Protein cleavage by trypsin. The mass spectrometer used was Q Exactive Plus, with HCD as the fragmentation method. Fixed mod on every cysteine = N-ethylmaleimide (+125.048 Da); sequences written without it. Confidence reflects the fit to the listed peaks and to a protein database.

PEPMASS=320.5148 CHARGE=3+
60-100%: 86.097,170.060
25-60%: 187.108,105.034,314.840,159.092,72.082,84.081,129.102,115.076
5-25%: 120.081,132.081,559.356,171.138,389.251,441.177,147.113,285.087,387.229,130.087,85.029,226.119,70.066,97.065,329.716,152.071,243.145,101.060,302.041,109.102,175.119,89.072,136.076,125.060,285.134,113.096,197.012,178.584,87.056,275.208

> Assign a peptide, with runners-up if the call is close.
WDVGLNKK - 99%

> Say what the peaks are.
{"V immonium": 72.082, "K-NH3 immonium": 84.081, "L/I immonium": 86.097, "N immonium": 87.056, "y1-H2O": 129.102, "y1-NH3": 130.087, "y1": 147.113, "W immonium": 159.092, "y2": 275.208, "prec-NH3^3": 314.840, "y6^2": 329.716, "y7^2": 387.229, "y3": 389.251, "y5": 559.356}

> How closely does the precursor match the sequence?
The computed m/z is 320.5151; the error is therefore -1.1 ppm.

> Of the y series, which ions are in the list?
y1, y2, y3, y5, y6 and y7.

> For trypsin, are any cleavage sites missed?
1: after K7.